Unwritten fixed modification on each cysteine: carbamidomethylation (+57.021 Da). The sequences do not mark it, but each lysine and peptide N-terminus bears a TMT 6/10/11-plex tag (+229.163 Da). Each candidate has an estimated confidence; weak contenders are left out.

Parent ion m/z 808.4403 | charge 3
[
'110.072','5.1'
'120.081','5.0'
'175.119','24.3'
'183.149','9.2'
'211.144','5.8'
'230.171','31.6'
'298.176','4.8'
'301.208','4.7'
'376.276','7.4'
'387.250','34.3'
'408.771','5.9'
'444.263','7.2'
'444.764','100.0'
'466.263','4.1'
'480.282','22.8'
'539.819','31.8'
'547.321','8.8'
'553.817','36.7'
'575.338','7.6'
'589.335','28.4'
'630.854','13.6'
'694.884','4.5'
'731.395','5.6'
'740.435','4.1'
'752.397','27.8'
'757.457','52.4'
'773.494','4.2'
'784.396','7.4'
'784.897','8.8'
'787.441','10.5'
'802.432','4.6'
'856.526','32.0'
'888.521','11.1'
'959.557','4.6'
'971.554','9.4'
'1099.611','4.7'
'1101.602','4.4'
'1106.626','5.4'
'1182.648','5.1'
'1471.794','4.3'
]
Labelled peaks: 175.12 -> y1; 547.32 -> y5; 757.46 -> y7; 856.53 -> y8; 971.55 -> y9; 1099.61 -> y10; 301.21 -> b1; 773.49 -> b3; 387.25 -> b3^2; 888.52 -> b4; 444.76 -> b4^2; 959.56 -> b5; 480.28 -> b5^2; 1106.63 -> b6; 553.82 -> b6^2; 589.34 -> b7^2; 784.40 -> b10^2; 740.44 -> y7-NH3; 1182.65 -> y11-CH4SO; 1471.79 -> y14-CH4SO; 802.43 -> p-H2O^3; 183.15 -> internal-PL-CO; 211.14 -> internal-PL; 298.18 -> internal-PLS; 120.08 -> immonium F; 230.17 -> intact tag; 784.90 -> b10^2 iso1
Possible sequences:
1. AKDDAFAM[+15.9949]QDVPLSSVVR, near certain
Formula: C100[13C]8H177N25[15N]2O33S
Precursor mass error: +2.4 ppm
Intensity explained: 78%
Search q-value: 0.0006
Species: Mus musculus
Residues whose order the peaks leave open: K2-D3, P12-L13, S14-V17

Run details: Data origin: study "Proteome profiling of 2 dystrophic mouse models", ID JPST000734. The sample was prepared from Mus musculus. Recorded for this sample: strain: C57BL/6 background; material: tibialis anterior muscle; health: mixed: healthy and Duchenne muscular dystrophy models; time: 16 weeks of age; multiplexed genotypes: wild type, mdx, mdx52 (3 mice each); fraction: IEF fraction 39. Proteins were digested with trypsin. Spectra were acquired by HCD fragmentation; the instrument was Q Exactive.